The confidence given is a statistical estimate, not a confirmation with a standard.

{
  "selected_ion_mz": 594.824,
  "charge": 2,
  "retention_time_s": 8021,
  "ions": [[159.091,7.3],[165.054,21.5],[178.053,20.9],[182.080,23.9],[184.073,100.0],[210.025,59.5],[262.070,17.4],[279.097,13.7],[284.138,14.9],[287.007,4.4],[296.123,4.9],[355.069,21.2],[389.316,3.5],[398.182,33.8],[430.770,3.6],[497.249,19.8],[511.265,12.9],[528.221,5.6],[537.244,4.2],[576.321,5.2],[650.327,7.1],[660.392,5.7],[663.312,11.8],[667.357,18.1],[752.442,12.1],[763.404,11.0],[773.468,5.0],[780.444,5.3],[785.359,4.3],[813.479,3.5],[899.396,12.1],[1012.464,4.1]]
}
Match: LPWNVGLLNY
Certainty: 99%
Could also be: n/a
Intensity explained: 34%
From protein: Complement component C9 (c9, A0A1S3LT49)
Observed mass: 1187.633 Da
Termini: one end was not made by the enzyme
Labelled peaks:
immonium W: 159.091
y1: 182.080
y2-17: 279.097
y2: 296.123
internal PWN: 398.182
internal PWNV: 497.249
b4: 511.265
b6-17: 650.327
b6: 667.357
a7: 752.442
b7-17: 763.404
b7: 780.444

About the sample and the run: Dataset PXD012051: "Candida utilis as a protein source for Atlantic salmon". Species of origin: Salmo salar. Sample conditions: material: blood plasma. enzyme=trypsin. Source instrument: Q Exactive.